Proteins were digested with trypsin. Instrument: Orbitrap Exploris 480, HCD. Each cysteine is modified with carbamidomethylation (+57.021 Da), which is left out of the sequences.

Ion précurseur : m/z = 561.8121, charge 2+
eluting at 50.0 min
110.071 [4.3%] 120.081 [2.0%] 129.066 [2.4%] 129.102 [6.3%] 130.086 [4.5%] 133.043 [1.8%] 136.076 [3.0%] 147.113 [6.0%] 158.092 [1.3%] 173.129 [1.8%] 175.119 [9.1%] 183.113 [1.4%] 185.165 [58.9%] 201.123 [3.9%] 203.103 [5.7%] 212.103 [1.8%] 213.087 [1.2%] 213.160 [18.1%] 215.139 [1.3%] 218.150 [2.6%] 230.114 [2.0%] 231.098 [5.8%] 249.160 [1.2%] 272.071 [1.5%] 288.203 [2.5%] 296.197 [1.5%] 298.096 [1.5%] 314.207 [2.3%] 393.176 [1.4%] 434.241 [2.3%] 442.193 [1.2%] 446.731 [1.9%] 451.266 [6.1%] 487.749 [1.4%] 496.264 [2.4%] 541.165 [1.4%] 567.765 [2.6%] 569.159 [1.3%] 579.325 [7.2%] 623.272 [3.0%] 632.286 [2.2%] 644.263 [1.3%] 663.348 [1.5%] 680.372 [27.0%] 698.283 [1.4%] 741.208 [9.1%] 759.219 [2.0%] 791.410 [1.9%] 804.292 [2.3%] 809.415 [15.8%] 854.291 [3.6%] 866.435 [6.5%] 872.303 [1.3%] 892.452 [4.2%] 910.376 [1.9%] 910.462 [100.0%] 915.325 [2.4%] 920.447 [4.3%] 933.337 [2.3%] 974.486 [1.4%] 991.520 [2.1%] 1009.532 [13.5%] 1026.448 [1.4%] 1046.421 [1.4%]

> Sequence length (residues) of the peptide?
Number of residues: 9.

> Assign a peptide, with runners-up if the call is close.
IVTETQYLR (prob. 99%)

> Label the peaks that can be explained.
136.076 immonium Y
158.092 y1-NH3
173.129 VT-CO internal
175.119 y1
183.113 VT-H2O internal
185.165 a2
201.123 VT internal
203.103 TE-CO internal
212.103 TQ-H2O internal
213.087 TE-H2O internal
213.160 b2
230.114 TQ internal
231.098 TE internal
288.203 y2
296.197 b3-H2O
314.207 b3
393.176 TQY internal
434.241 y3-NH3
446.731 y7-H2O 2+
451.266 y3
496.264 y8-H2O 2+
579.325 y4
663.348 y5-NH3
680.372 y5
791.410 y6-H2O
809.415 y6
892.452 y7-H2O
910.462 y7
991.520 y8-H2O
1009.532 y8

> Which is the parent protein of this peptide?
Homoserine O-acetyltransferase (metA, A0A857DKD8), residues 48 to 56.